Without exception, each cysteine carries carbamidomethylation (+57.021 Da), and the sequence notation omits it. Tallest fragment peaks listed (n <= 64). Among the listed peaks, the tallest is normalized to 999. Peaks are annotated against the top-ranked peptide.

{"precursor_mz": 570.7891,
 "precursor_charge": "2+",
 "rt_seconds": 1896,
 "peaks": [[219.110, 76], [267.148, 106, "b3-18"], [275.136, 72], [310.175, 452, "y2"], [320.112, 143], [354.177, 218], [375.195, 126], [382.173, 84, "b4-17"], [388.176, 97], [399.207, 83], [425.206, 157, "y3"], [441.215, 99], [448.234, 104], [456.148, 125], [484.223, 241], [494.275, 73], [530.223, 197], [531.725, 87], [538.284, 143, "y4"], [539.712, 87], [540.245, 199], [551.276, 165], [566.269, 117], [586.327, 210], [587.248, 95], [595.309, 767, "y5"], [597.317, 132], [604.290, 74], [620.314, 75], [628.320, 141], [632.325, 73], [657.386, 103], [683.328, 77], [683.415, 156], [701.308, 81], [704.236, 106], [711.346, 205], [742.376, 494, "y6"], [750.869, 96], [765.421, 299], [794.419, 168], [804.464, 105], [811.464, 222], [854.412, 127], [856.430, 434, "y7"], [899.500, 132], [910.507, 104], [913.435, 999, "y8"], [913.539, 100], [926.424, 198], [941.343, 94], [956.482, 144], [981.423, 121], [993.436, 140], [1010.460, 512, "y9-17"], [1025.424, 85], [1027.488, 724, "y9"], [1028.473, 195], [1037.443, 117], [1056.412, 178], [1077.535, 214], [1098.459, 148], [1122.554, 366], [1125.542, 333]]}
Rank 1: INGNFGLDYK (50%) / LNGNFGLDYK (50%)
The I/L forms fit the peaks equally well.
Neutral mass: 1139.564 Da

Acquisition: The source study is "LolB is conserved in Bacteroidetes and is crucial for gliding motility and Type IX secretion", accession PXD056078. Source species: Flavobacterium johnsoniae. Digestion enzyme: trypsin. The measurements were made on timsTOF Pro.